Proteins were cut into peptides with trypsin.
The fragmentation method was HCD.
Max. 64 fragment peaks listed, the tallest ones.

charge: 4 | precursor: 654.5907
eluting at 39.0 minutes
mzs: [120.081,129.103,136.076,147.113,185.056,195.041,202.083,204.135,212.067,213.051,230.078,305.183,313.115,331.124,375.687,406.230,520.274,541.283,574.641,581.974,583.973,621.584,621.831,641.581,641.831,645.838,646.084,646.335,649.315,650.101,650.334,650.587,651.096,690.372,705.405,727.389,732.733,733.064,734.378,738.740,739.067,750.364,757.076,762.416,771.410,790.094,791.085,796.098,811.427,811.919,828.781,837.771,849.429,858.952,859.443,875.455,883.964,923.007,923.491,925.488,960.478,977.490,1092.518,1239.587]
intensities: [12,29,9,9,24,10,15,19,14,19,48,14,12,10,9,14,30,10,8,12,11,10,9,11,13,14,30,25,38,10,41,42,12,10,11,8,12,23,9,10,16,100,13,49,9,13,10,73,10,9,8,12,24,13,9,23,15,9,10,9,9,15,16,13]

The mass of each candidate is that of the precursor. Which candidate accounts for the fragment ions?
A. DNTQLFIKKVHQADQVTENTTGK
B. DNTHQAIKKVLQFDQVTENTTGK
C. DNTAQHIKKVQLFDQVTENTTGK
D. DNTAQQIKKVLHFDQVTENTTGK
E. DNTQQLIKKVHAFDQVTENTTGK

Choose D, DNTAQQIKKVLHFDQVTENTTGK. b and y ion matches: 16 for A, 17 for B, 18 for C, 20 for D and 17 for E.

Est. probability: 99%
Assigned peaks:
immonium F: 120.081
y_1-H2O: 129.103
y_1: 147.113
a_2: 202.083
y_2: 204.135
b_2-H2O: 212.067
b_2-NH3: 213.051
b_2: 230.078
y_3: 305.183
b_3-H2O: 313.115
b_3: 331.124
y_7 2+: 375.687
y_4: 406.230
y_5: 520.274
y_6: 649.315
precursor-NH3 4+: 650.334
precursor-NH3 4+ isotope: 650.587
y_19 3+: 738.740
y_19 3+ isotope: 739.067
y_7: 750.364
b_13 2+: 762.416
y_21 3+: 796.098
b_14-NH3 2+: 811.427
y_8: 849.429
y_15 2+: 858.952
b_15-NH3 2+: 875.455
b_15 2+: 883.964
y_16 2+: 923.007
y_9: 977.490
y_10: 1092.518
y_11: 1239.587